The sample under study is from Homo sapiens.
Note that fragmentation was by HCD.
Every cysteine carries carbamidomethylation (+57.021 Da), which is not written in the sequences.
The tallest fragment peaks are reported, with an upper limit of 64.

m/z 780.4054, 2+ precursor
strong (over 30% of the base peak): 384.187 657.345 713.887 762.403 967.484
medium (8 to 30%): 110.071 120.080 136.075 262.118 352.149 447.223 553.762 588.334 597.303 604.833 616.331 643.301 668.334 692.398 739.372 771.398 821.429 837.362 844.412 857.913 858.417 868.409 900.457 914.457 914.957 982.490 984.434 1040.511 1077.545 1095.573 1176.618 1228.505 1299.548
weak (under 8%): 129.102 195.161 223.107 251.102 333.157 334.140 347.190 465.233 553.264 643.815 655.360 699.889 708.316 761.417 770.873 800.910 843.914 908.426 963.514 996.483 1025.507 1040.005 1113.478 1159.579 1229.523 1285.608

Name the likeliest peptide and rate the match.
SYTLKVEAANVHID (prob. 0.99)

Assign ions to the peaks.
y_3 +HID 384.187
y_5 +NV 597.303
y_6 +A 668.334
y_7 +A 739.372
y_8 +E 868.409
y_9 +V 967.484
y_10 +K 1095.573
y_11++ +L 604.833
y_12++ +T 655.360
b_2 +SY 251.102
b_3 +T 352.149
b_4 +L 465.233
b_6 +KV 692.398
b_7 +E 821.429
b_9 +AA 963.514
b_10 +N 1077.545
b_11 +V 1176.618
b_12++ +H 657.345
b_13++ +I 713.887
b_3-H2O 334.140
b_4-H2O 447.223
a_2 223.107
prec-H2O++ 771.398
imm. H 110.071
imm. Y 136.075

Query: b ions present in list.
b2, b3, b4, b6, b7, b9, b10, b11, b12 and b13.

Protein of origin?
Cadherin-8 (CDH8, P55286), residues 350 to 363.

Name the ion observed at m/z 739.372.
m/z 739.372 represents y_7, namely the last 7 residues (AANVHID), charge 1+.

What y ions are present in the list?
y3, y5, y6, y7, y8, y9, y10, y11 and y12.